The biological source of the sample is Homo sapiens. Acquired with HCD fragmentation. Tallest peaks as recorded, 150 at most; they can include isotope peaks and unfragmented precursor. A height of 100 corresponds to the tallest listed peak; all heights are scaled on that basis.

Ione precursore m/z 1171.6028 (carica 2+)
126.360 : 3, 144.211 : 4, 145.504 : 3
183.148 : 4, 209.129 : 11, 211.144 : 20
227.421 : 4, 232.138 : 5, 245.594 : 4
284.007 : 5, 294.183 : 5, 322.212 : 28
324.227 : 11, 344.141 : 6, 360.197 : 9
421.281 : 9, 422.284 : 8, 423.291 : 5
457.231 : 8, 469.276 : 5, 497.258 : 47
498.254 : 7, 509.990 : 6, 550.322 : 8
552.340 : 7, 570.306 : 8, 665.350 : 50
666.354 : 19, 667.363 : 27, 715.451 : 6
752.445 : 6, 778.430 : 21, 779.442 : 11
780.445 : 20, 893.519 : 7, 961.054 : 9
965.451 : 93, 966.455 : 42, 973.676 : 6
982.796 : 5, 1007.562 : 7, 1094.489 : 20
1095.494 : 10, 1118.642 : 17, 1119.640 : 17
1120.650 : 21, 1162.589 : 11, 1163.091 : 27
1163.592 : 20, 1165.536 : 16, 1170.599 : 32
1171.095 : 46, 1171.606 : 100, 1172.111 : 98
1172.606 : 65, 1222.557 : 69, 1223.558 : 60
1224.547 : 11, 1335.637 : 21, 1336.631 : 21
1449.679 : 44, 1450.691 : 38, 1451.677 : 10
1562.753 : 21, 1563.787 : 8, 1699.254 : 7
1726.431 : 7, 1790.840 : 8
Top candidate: PLIVEDLLNLGAEPNAADHQGR
Confidence: probable
Monoisotopic mass: 2341.2026 Da; Error: -4.9 ppm; Intensity explained: 70%; Bond coverage: 14 of 21; Protein match: NF-kappa-B inhibitor delta (NFKBID, Q8NI38)
What each peak is: 232.138: y_2, 360.197: y_3, 497.258: y_4, 965.451: y_9, 1094.489: y_10, 1165.536: y_11, 1222.557: y_12, 1335.637: y_13, 1449.679: y_14, 1562.753: y_15, 1790.840: y_17, 211.144: b_2, 324.227: b_3, 552.340: b_5, 667.363: b_6, 780.445: b_7, 893.519: b_8, 1007.562: b_9, 1120.650: b_10, 183.148: a_2, 1162.589: p-H2O++, 1163.091: p-NH3++, 1171.606: p++, 344.141: int VED, 966.455: y_9 M+1, 1095.494: y_10 M+1, 1163.592: p-NH3++ M+1, 1172.111: p++ M+1, 1172.606: p++ M+2, 1223.558: y_12 M+1, 1336.631: y_13 M+1, 1450.691: y_14 M+1